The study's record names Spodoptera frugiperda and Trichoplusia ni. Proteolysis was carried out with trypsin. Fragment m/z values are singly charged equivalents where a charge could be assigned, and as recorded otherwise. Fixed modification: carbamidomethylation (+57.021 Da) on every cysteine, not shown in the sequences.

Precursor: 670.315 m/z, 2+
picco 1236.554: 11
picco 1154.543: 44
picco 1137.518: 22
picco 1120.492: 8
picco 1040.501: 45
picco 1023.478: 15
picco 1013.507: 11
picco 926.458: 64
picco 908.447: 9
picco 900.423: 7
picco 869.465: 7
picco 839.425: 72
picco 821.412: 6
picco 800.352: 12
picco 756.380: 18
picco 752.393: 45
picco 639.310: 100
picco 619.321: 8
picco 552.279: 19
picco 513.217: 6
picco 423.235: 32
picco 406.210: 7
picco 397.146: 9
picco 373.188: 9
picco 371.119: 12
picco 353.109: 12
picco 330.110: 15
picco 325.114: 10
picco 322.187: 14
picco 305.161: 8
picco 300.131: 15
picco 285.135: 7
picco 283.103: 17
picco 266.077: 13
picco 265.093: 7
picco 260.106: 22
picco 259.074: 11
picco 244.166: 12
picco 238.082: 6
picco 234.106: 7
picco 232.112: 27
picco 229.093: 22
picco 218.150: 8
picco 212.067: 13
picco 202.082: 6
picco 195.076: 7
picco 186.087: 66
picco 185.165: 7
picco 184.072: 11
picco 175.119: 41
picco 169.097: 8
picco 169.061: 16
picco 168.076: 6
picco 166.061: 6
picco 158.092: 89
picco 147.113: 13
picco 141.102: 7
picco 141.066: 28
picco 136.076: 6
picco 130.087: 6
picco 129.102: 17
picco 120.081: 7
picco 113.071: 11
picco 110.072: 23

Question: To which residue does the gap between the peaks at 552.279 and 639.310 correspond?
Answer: Peak-to-peak difference 87.031; matches serine (S), residue mass 87.032.

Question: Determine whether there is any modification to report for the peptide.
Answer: No.

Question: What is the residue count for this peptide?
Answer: Residues: 12.

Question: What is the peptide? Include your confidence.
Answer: NANNSSISETFR - 99%

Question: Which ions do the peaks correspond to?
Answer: 175.119 = y1, 322.187 = y2, 423.235 = y3, 552.279 = y4, 639.310 = y5, 752.393 = y6, 839.425 = y7, 926.458 = y8, 1040.501 = y9, 1154.543 = y10, 186.087 = b2, 300.131 = b3, 305.161 = y2-NH3, 406.210 = y3-NH3, 821.412 = y7-H2O, 908.447 = y8-H2O, 1023.478 = y9-NH3, 1137.518 = y10-NH3, 168.076 = b2-H2O, 169.061 = b2-NH3, 283.103 = b3-NH3, 397.146 = b4-NH3, 158.092 = a2, 184.072 = int. NS-H2O, 202.082 = int. NS, 229.093 = int. NN, 120.081 = F immonium

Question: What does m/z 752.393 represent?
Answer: mz=752.393; ion=y6; description=the last 6 residues (ISETFR), charge 1+

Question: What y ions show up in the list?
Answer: y1, y2, y3, y4, y5, y6, y7, y8, y9 and y10.